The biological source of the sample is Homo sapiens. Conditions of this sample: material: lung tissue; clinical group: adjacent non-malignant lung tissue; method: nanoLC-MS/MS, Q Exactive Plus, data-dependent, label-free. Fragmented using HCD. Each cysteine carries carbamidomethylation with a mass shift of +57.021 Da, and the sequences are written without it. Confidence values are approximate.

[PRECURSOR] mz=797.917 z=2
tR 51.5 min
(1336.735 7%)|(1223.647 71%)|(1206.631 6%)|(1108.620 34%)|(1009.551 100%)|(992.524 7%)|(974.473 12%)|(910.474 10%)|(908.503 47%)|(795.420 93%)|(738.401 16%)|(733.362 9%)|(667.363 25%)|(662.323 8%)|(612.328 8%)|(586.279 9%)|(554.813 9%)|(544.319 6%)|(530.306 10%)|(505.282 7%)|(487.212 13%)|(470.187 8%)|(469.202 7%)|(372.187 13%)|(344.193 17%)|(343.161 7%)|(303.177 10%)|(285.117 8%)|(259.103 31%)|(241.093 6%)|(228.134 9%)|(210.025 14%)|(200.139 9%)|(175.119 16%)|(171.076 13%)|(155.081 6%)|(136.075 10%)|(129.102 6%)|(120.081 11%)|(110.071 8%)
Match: GSNIN(+0.98)VTLGAHNIQR
Chance of being right: 99%
Runners-up: -
Calculated mass: 1593.8223 Da; Intensity explained: 83%; Bonds covered: 11 of 14; Precursor neutral mass: 1593.819 Da; Residues whose order the peaks leave open: G1-N3, N12-I13
Fragment assignments: 110.071 H immonium | 175.119 y1 | 200.139 internal NI-CO | 228.134 internal NI | 241.093 b3-H2O | 259.103 b3 | 303.177 y2 | 343.161 internal NIN(+0.98) | 344.193 a4 | 372.187 b4 | 469.202 b5-H2O | 470.187 b5-NH3 | 487.212 b5 | 505.282 y9 2+ | 530.306 y4 | 554.813 y10 2+ | 586.279 b6 | 612.328 y11 2+ | 667.363 y5 | 738.401 y6 | 795.420 y7 | 908.503 y8 | 992.524 y9-NH3 | 1009.551 y9 | 1108.620 y10 | 1223.647 y11 | 1336.735 y12